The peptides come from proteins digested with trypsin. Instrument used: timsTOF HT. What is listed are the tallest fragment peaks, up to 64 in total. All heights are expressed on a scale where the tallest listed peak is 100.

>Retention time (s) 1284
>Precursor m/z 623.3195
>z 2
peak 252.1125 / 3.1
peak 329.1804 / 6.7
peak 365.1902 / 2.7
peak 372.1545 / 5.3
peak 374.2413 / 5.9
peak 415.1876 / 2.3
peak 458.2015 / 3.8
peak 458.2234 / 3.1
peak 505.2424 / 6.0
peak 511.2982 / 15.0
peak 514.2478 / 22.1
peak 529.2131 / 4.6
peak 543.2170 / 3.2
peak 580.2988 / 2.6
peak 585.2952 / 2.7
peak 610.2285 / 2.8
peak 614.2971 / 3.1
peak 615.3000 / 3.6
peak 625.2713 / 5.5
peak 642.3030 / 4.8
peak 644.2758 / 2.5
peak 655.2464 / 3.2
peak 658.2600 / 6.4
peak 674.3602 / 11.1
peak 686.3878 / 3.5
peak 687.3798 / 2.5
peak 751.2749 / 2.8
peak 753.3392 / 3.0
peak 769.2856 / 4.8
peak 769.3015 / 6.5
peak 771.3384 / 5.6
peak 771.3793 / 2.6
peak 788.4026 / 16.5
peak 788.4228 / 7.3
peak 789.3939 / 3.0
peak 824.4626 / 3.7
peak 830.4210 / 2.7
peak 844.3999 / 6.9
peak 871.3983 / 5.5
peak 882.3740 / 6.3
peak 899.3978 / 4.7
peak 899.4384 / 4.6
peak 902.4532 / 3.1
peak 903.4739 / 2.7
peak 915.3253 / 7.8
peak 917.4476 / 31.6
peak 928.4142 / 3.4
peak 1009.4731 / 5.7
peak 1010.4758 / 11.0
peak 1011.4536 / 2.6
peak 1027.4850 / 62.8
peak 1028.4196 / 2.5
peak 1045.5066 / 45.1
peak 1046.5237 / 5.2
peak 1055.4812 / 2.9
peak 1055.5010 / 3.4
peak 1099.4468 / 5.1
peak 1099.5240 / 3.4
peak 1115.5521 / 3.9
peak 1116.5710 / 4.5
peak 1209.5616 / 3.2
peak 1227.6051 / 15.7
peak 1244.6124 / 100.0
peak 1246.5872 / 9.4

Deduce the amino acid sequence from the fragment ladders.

For precursor m/z 623.3195 and charge 2+: neutral mass 1244.624 Da.

y series, reading in from the C-terminus, initial value water plus a proton (19.018):
y? 374.2413: +355.2235 = a gap (residues unknown)
y? 511.2982: +137.0569 = H
y? 674.3602: +163.0620 = Y
y? 788.4026: +114.0424 = N
y? 917.4476: +129.0450 = E
y? 1045.5066: +128.0590 = Q
Taking the last y ion from MH+ leaves 200.13 = a gap that may be L/I + S, or T + V (this step gives no order)

b ions in order from the N-terminus, measured from a proton (1.007):
b? 329.1804: +328.1731 = a gap (residues unknown)
b? 458.2234: +129.0430 = E
b? 1099.5240: +641.3006 = a gap (residues unknown)
Taking water and the last b ion from MH+ leaves 128.10 = K

Given the precursor mass, the b ion at 1099.5240 and the y ion at 374.2413 break bonds that are 227.13 apart: a gap that may be A + R, or L/I + N, or Q + V (this step gives no order)

That gives [gap 200.13]QENYH[gap 227.13]K; these steps do not settle the rest.

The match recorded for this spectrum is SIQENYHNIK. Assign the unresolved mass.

SI accounts for the 200.13 gap (calc. 200.116).
NI accounts for the 227.13 gap (calc. 227.127).
The peptide's calculated mass is 1244.615 Da.

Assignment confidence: secure, 99%
Identified fragments: 374.24 is y3 | 511.30 is y4 | 674.36 is y5 | 788.40 is y6 | 917.45 is y7 | 1045.51 is y8 | 329.18 is b3 | 458.22 is b4 | 1099.52 is b9 | 771.38 is y6-NH3 | 899.44 is y7-H2O | 1027.49 is y8-H2O | 514.25 is y8-H2O++ | 365.19 is int(HNI) | 529.21 is int(NYHN)